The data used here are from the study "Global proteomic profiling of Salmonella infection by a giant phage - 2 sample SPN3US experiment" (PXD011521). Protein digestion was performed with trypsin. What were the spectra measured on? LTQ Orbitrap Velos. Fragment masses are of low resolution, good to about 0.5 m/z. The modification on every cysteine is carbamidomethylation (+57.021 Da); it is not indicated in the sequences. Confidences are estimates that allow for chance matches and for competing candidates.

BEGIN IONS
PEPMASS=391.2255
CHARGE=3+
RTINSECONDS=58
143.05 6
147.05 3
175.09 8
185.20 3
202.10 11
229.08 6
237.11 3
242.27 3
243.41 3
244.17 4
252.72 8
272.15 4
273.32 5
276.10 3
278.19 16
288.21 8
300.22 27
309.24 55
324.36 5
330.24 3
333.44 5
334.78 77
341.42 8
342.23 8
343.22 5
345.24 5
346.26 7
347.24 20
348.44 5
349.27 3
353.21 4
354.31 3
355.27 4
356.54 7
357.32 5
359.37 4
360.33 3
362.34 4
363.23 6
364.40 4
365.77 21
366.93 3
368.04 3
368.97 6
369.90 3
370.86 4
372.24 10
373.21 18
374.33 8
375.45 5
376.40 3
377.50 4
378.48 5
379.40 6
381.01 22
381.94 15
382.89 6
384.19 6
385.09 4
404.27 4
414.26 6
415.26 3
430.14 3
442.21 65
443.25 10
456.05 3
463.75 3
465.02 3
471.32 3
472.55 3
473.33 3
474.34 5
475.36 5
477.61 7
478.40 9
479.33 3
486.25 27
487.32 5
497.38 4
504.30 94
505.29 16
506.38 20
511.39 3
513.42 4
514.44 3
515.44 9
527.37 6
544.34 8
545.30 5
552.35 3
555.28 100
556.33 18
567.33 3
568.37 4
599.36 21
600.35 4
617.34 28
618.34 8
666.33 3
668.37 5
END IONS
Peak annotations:
m/z 175.09: y1
m/z 288.21: y2
m/z 504.30: y4
m/z 252.72: y4 2+
m/z 617.34: y5
m/z 309.24: y5 2+
m/z 365.77: y6 2+
m/z 515.44: y9 2+
m/z 143.05: b2
m/z 272.15: b3
m/z 442.21: b5
m/z 555.28: b6
m/z 278.19: b6 2+
m/z 668.37: b7
m/z 334.78: b7 2+
m/z 372.24: y3-NH3
m/z 486.25: y4-H2O
m/z 443.25: b5 iso1
m/z 487.32: y4-H2O iso1
m/z 505.29: y4 iso1
m/z 556.33: b6 iso1
m/z 618.34: y5 iso1
Assignment: AAEAVIIDTIR [confident, 99%]
Modified residues: none | Error: -5.3 ppm | Bond coverage: 7 of 10 | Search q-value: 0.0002 | Stretches of unproven order: A4-V5, D8-T9